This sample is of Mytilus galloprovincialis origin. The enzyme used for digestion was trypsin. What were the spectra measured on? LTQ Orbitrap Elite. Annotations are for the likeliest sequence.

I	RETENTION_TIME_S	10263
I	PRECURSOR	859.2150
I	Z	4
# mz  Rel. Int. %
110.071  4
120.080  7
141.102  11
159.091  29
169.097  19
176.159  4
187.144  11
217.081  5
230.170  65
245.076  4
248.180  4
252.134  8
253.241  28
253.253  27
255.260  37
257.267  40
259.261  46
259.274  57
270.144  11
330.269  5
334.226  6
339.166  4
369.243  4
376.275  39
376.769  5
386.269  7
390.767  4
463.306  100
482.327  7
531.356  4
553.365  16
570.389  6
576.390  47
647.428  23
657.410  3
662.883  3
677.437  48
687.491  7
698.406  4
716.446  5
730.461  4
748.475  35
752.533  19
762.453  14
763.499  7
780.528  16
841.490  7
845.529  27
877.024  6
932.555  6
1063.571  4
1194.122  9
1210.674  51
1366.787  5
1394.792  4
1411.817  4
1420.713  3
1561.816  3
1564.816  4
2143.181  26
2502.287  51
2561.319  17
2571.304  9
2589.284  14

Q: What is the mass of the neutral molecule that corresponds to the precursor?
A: (m/z − 1.00728) × 4 = 3432.831 Da.

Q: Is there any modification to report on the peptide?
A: Yes; a TMT 6/10/11-plex tag on the N-terminus, a TMT 6/10/11-plex tag on K11 and a TMT 6/10/11-plex tag on K24.

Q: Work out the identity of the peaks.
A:
376.275: y1
463.306: y2
576.390: y3
677.437: y4
748.475: y5
845.529: y6
932.555: y7
386.269: b1
570.389: b3
334.226: b4(2+)
780.528: b5
390.767: b5(2+)
1210.674: b8
1394.792: b10
2143.181: b14
1194.122: b16(2+)
2502.287: b17
730.461: y5-H2O
482.327: b2-NH3
553.365: b3-NH3
763.499: b5-NH3
2571.304: b18-H2O
1420.713: b21-H2O(2+)
752.533: a5
141.102: int. AP-CO
169.097: int. AP
217.081: int. ED-CO
245.076: int. ED
252.134: int. PAT-H2O
270.144: int. PAT
657.410: int. DLAK[+229.1629]
120.080: Imm-F
159.091: Imm-W
230.170: cleaved tag

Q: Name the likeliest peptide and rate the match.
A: [+229.1629]-RLAPIWEDLAK[+229.1629]EFDEDDSPATISK[+229.1629]
Probability: 99%

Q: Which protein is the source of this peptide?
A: Thioredoxin domain-containing protein 5 (MGAL_10B041593, A0A8B6BT38), residues 181 to 204.

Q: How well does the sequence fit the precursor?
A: theoretical_mz=859.2169; error=-2.2 ppm.

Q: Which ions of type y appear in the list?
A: y1, y2, y3, y4, y5, y6 and y7.

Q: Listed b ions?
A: b1, b3, b4, b5, b8, b10, b14, b16 and b17.